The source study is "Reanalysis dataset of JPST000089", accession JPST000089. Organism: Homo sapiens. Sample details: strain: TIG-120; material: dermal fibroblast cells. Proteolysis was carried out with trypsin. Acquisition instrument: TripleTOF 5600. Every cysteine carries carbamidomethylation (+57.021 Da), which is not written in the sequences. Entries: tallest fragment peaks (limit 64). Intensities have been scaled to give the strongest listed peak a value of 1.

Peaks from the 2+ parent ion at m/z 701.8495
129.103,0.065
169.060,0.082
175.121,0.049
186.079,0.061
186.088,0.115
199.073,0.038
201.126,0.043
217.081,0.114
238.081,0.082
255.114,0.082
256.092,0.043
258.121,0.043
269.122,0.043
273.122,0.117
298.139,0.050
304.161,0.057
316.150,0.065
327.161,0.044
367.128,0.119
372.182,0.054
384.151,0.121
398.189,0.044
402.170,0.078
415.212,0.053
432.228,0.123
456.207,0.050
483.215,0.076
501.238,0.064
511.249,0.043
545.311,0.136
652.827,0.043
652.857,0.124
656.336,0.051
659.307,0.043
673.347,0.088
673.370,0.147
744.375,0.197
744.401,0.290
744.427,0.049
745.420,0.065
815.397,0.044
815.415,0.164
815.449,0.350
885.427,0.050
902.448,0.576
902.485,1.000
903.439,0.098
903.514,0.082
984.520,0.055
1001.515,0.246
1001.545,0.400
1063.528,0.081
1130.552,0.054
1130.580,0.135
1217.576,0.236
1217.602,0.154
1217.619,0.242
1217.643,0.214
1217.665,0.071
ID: GQSEVSAAQLQER
Confidence: almost certain, 99%
Modifications: none; Molecular formula: C56H95N19O23; Precursor error: -0.3 ppm; Matched intensity: 53%; Bond coverage: 12 of 12; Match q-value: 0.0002; Measured neutral mass: 1401.684 Da
Fragment annotation: 175.121 (y1); 304.161 (y2); 432.228 (y3); 545.311 (y4); 673.370 (y5); 744.401 (y6); 815.449 (y7); 902.485 (y8); 1001.545 (y9); 1130.580 (y10); 1217.619 (y11); 673.347 (y12(2+)); 186.088 (b2); 273.122 (b3); 402.170 (b4); 501.238 (b5); 659.307 (b7); 656.336 (y5-17); 984.520 (y9-17); 169.060 (b2-17); 255.114 (b3-18); 256.092 (b3-17); 384.151 (b4-18); 483.215 (b5-18)